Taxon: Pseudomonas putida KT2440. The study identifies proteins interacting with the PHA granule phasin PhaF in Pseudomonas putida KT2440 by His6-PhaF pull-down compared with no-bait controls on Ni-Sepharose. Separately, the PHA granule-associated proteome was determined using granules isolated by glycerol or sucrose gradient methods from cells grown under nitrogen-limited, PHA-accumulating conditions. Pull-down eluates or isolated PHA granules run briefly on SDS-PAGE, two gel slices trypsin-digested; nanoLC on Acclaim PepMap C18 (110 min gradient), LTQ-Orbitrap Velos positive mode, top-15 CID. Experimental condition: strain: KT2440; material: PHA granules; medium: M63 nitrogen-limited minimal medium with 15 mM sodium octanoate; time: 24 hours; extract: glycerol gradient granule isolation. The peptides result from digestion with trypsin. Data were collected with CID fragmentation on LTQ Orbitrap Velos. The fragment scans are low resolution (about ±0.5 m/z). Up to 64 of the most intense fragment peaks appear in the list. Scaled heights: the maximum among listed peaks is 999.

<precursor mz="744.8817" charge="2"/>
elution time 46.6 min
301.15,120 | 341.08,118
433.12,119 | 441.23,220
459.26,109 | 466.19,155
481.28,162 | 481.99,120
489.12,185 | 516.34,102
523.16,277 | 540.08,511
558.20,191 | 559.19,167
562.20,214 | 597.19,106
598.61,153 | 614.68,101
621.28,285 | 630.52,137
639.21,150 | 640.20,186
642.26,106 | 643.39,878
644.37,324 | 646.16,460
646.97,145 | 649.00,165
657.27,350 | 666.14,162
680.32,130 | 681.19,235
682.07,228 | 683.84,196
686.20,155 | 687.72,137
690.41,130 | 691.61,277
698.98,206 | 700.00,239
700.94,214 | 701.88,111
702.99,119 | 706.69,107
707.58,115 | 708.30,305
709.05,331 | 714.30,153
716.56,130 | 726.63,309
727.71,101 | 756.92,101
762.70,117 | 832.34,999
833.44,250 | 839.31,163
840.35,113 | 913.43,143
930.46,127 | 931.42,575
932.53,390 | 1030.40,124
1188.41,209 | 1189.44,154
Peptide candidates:
* (+57.02)-NEGTVVSVSDGIVR: 20%
* NE(+57.02)GTVVSVSDGIVR: 15%
* none of these: 65%
The fragments leave the site open.
Precursor neutral mass: 1487.749 Da
Fragment matches for the first candidate:
- y5, 559.19
- y6, 646.16
- y8, 832.34
- y9, 931.42
- y9(2+), 466.19
- y10, 1030.40
- b2, 301.15
- b5, 558.20
- b6, 657.27
- b9, 930.46
- b3-NH3, 341.08
- b5-H2O, 540.08
- b6-H2O, 639.21
- b6-NH3, 640.20
- y9-H2O or b9-NH3, 913.43
- y6 isotope, 646.97
- y8 isotope, 833.44
- y9 isotope, 932.53